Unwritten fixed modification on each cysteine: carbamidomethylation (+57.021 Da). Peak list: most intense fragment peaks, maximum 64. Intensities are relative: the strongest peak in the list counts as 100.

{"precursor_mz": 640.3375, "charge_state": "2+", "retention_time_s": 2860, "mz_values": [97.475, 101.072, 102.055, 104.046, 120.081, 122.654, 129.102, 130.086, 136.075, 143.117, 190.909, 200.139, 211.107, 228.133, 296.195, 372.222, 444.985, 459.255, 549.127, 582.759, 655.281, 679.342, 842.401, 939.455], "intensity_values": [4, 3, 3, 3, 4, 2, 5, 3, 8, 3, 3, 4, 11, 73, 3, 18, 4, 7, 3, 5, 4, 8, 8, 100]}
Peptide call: INIPYGYSPQK
Conf.: very strong
Modifications: none | Error: -0.3 ppm | Explained intensity: 86% | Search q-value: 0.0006 | Stretches of unproven order: I1-N2, G6-Y7, P9-K11
Peaks accounted for:
y(8): 939.455
b(2): 228.133
y(3): 372.222
b(2)-NH3: 211.107
Imm-Y: 136.075
y(6): 679.342
y(7): 842.401
y(4): 459.255
y(1)-H2O: 129.102
a(2): 200.139
Imm-Q: 101.072
y(1)-NH3: 130.086

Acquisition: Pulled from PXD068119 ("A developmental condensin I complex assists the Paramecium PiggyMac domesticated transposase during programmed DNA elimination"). This one is from Paramecium tetraurelia. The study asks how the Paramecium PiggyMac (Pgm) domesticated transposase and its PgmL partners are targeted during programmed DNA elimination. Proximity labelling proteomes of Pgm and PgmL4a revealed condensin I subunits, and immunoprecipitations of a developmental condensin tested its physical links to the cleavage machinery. The peptides come from proteins digested with trypsin. Tandem mass spectra were obtained on timsTOF Pro 2.